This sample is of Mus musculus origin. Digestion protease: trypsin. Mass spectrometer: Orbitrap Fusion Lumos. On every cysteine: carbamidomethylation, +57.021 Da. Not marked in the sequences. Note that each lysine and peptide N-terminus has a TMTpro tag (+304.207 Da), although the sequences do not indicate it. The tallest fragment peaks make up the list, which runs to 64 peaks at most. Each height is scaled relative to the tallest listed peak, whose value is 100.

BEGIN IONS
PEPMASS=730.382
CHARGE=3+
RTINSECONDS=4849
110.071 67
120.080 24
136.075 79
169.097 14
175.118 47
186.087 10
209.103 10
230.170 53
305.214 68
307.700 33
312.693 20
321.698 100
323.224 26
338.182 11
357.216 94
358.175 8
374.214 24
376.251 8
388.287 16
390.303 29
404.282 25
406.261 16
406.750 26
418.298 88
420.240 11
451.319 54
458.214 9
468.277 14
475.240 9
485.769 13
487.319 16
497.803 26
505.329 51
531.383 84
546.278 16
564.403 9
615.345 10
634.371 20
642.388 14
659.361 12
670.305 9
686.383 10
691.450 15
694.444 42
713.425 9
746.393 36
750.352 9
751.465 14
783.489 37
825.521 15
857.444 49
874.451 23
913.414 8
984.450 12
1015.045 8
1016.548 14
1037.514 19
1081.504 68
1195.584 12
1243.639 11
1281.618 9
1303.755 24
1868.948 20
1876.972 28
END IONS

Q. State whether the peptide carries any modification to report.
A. None to report.

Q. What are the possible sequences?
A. LIYGQDSAYQSIAHYR
Assignment confidence: 0.99
Runners-up: none close

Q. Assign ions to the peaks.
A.
110.071 → Imm-H
136.075 → Imm-Y
175.118 → y1
305.214 → cleaved tag
338.182 → y2
390.303 → a1
418.298 → b1
458.214 → y3-NH3
475.240 → y3
531.383 → b2
546.278 → y4
659.361 → y5
694.444 → b3
746.393 → y6
751.465 → b4
874.451 → y7
1037.514 → y8
1195.584 → y10